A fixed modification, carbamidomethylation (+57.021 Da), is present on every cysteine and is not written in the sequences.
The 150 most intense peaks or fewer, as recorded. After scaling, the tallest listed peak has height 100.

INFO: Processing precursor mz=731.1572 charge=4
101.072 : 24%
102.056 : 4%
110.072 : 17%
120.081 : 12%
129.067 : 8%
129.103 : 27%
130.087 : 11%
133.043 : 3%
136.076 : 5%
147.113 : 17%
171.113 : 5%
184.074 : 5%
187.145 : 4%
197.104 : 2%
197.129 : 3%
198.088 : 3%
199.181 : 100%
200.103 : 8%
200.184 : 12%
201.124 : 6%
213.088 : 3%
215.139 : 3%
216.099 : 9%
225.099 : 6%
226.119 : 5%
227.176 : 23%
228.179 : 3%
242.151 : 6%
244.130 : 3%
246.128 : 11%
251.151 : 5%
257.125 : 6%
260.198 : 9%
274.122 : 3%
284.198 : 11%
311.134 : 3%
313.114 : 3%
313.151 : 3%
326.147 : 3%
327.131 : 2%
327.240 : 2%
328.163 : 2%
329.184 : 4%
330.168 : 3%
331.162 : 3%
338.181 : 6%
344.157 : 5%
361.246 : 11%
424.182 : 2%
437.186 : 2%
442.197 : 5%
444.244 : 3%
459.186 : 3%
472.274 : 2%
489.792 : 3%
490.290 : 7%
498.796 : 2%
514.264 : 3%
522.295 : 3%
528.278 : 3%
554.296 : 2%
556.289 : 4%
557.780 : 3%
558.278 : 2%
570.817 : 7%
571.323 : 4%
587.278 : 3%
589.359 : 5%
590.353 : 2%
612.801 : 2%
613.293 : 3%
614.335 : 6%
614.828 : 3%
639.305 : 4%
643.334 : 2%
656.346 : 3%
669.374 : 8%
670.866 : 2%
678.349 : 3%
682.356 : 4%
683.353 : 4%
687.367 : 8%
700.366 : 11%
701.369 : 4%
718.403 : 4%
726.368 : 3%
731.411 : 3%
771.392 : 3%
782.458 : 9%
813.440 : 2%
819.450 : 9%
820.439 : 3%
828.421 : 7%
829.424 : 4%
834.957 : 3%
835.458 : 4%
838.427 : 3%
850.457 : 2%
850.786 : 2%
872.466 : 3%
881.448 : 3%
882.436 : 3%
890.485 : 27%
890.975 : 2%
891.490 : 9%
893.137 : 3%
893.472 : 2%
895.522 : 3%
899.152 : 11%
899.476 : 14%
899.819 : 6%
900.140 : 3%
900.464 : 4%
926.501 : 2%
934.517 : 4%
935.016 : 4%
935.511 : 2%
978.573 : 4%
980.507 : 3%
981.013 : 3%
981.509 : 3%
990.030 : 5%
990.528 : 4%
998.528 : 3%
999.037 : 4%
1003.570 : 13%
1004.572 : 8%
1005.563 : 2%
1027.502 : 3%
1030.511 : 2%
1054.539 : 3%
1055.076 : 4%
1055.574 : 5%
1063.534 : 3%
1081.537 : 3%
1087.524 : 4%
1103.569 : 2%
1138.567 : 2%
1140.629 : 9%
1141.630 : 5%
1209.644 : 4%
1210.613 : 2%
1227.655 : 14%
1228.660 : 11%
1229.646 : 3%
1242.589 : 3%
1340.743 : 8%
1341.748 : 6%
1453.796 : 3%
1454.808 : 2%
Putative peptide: IIGAQSDKIQAQSQIISHLATEVETLK
ID confidence: confident
Alternative assignments: none close
Error: +4.4 ppm
Intensity explained: 64%
Protein match: Coronin (crn, Q7RXM4)
Protein positions: 554-580
Neutral mass: 2920.600 Da
Interpreted peaks: 199.181 is a2; 129.103 is y1-18; 890.485 is y8; 101.072 is imm Q; 227.176 is b2; 110.072 is imm H; 147.113 is y1; 1227.655 is y11; 1003.570 is y9; 200.184 is a2 isotope; 899.152 is y25^3+; 361.246 is y3; 130.087 is y1-17; 284.198 is b3; 1228.660 is y11 isotope; 891.490 is y8 isotope; 216.099 is int QS; 260.198 is y2; 1140.629 is y10; 819.450 is y7; 200.103 is int AQ; 129.067 is int GA; 1004.572 is y9 isotope; 490.290 is y4; 570.817 is y10^2+; 242.151 is int IQ; 338.181 is int ISH; 257.125 is int GAQ; 201.124 is int IS; 225.099 is int SH; 614.335 is y11^2+; 589.359 is y5; 1055.574 is y19^2+ isotope; 344.157 is int QSQ; 1141.630 is y10 isotope; 990.030 is y18-17^2+; 251.151 is int HL; 171.113 is int IG; 187.145 is int TL-28; 934.517 is y17^2+; 1209.644 is y11-18; 1055.076 is y19^2+; 835.458 is y15^2+ isotope; 329.184 is int SQI; 571.323 is y10^2+ isotope; 718.403 is y6; 935.016 is y17^2+ isotope; 102.056 is imm E; 990.528 is y18-17^2+ isotope; 331.162 is int SDK; 330.168 is int TEV; 215.139 is int TL; 313.151 is int SDK-18; 872.466 is y8-18; 244.130 is int DK; 197.129 is int TL-18; 326.147 is int QSQ-18; 444.244 is int SDKI; 834.957 is y15^2+; 228.179 is b2 isotope; 198.088 is int QS-18; 935.511 is y17^2+ 2nd isotope; 197.104 is int SH-28; 472.274 is y4-18; 670.866 is b13^2+; 813.440 is b8; 328.163 is int QAQ

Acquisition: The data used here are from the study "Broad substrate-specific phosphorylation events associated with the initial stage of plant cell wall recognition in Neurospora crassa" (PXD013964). Taxon: Neurospora crassa. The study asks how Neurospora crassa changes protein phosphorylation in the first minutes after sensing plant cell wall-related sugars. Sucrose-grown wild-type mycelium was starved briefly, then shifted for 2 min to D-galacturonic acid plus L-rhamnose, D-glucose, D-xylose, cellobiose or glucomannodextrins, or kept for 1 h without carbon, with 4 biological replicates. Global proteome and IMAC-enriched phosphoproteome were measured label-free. Experimental condition: strain: FGSC 2489; genotype: wild type; medium: Vogel's salts, pre-grown on 2% sucrose; treatment: D-xylose; dose: 2 mM; time: 2 minute. The protein sample was treated with trypsin for digestion. Mass spectrometer used: Q Exactive.